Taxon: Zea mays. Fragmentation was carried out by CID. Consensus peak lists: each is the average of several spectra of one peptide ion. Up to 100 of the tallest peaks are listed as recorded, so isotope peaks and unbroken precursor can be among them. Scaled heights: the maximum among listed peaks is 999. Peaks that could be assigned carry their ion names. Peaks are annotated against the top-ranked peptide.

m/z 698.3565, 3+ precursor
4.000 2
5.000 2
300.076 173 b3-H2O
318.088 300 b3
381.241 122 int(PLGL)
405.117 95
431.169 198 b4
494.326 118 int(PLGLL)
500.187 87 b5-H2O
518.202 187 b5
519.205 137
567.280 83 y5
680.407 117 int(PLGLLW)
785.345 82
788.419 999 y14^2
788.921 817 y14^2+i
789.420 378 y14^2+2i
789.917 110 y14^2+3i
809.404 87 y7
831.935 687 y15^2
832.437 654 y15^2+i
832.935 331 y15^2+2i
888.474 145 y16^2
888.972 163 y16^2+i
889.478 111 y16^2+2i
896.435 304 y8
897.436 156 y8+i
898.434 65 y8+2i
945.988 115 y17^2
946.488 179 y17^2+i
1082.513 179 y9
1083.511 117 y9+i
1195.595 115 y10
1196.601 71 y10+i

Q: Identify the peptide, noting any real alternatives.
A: DSDLSPLGLLWSELEGHPK (prob. 99%)

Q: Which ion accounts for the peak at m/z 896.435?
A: The ion at m/z 896.435 is y8, corresponding to the last 8 residues (SELEGHPK), charge 1+.

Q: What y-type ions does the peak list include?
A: y5, y7, y8, y9, y10, y14, y15, y16 and y17.